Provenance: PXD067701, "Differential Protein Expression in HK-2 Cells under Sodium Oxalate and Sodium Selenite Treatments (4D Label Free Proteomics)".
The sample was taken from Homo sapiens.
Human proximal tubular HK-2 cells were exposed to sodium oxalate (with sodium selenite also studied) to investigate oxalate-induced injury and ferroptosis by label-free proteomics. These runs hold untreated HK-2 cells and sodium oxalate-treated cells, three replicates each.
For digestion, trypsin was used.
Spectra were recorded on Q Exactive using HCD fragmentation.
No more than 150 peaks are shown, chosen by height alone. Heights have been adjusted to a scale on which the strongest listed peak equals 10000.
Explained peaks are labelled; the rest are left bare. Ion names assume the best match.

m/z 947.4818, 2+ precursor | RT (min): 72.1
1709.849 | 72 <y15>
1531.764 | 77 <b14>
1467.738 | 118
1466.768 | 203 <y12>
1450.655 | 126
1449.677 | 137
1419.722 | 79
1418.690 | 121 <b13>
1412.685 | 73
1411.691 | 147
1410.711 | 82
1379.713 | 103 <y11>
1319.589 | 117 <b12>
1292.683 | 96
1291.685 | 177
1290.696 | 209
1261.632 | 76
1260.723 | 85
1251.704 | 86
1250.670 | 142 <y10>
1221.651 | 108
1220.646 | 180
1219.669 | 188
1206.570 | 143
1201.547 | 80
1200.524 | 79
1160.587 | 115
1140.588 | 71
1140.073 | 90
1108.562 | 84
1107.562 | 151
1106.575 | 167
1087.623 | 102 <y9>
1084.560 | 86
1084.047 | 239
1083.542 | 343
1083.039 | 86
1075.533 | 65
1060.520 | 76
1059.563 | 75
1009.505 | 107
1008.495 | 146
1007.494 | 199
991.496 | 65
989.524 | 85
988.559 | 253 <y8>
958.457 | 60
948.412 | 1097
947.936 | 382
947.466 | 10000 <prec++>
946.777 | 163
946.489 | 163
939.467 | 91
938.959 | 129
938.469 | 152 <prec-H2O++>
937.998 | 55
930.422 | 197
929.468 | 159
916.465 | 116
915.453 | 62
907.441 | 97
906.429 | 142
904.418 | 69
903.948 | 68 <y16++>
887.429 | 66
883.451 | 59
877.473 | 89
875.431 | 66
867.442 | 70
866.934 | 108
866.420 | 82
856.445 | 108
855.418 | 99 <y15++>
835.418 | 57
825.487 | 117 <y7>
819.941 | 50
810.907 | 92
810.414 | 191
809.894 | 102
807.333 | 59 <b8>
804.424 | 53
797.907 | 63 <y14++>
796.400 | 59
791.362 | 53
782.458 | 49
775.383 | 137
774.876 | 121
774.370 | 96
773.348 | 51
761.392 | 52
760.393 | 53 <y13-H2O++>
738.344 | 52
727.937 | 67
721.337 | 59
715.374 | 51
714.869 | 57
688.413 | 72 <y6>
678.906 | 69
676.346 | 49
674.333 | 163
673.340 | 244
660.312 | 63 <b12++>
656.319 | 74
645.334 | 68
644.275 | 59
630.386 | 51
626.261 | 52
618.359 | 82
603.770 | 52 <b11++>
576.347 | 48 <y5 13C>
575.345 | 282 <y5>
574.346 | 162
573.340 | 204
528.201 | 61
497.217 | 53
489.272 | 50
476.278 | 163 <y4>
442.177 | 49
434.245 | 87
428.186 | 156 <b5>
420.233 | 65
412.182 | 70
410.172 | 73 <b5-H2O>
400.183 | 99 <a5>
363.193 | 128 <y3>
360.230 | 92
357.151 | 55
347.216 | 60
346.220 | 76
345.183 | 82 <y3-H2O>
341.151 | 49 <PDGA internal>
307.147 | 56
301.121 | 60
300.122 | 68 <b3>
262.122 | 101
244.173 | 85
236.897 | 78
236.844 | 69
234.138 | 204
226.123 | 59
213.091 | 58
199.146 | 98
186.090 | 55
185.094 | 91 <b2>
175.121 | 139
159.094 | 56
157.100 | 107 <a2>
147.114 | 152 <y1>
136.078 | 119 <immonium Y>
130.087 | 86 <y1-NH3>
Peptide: SPDGASEYVYHLVIESK [0.99]
Monoisotopic mass: 1892.9156 Da
Bond coverage: 14 of 16
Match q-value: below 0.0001
Species: Homo sapiens
Observed mass: 1892.949 Da
Likely interfering peptide: KDGQMLPGEDEPLHALVTANTMENVK, 3+, precursor 946.48. Ions: 489.272 y4; 673.340 b6; 1007.494 y9; 1200.524 b11